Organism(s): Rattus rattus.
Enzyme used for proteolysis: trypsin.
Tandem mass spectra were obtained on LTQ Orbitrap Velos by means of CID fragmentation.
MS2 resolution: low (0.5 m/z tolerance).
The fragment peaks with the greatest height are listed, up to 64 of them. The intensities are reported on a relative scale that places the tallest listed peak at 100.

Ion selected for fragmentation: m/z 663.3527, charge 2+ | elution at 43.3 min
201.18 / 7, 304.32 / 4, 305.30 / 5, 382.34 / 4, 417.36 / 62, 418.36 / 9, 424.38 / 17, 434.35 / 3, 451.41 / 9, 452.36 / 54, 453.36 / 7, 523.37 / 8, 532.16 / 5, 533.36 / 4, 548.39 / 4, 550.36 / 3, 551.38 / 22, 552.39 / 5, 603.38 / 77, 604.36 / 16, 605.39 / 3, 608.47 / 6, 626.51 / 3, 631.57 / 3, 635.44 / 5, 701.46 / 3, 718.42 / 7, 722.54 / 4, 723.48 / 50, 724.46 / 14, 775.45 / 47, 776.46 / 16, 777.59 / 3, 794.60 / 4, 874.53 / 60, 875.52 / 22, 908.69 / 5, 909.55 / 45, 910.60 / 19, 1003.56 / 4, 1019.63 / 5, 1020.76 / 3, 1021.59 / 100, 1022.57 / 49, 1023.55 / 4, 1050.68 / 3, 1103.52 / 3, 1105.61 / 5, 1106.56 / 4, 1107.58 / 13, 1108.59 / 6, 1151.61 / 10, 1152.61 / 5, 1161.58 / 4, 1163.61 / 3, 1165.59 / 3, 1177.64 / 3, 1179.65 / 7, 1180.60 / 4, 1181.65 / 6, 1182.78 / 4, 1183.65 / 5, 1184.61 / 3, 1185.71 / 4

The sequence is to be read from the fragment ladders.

Given a precursor m/z of 663.3527 and a charge of 2+, the neutral mass equals 1324.691 Da.

y series, read from the C-terminus, starting from water plus a proton (19.018):
y2 304.32: +285.30 = possibly E + R, or V + W (order not shown)
y3 417.36: +113.04 = L/I
y? 603.38: +186.02 = possibly W, or A + D, or E + G, or S + V (order not shown)
y? 718.42: +115.04 = D
y? 775.45: +57.03 = G
y? 874.53: +99.08 = V
Spacing between the final y ion and MH+: 451.17 = F with the terminal +304.21

Reading from the N-terminal end, the b series starts at a proton (1.007):
b1 452.36: +451.35 = F with the terminal +304.21
b2 551.38: +99.02 = V
b3 608.47: +57.09 = G
b4 723.48: +115.01 = D
b5 794.60: +71.12 = A
b6 909.55: +114.95 = D
b8 1151.61: +242.06 = possibly E + L/I, or N + Q (order not shown)
Whole peptide (MH+, less water) minus the last b ion: 156.08 = R

The complement of y 304.32 lies 129.22 from b 1151.61: E

The peptide comes out as [iTRAQ8plex]-FVGDADLER, calculated mass 1324.693 Da. The masses do not tell L from I, so that choice is not read from the ladders.

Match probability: 99%
Annotated peaks:
- y2 +ER, 304.32
- y3 +L, 417.36
- y5 +AD, 603.38
- y6 +D, 718.42
- y7 +G, 775.45
- y8 +V, 874.53
- b1 +[iTRAQ8plex]-F, 452.36
- b2 +V, 551.38
- b3 +G, 608.47
- b4 +D, 723.48
- b5 +A, 794.60
- b6 +D, 909.55
- b8 +LE, 1151.61
- y6-NH3, 701.46
- a1, 424.38
- a2, 523.37
- y3 M+1, 418.36
- b1 M+1, 453.36
- b2 M+1, 552.39
- y5 M+1, 604.36
- b4 M+1, 724.46
- y8 M+1, 875.52
- b6 M+1, 910.60
- b8 M+1, 1152.61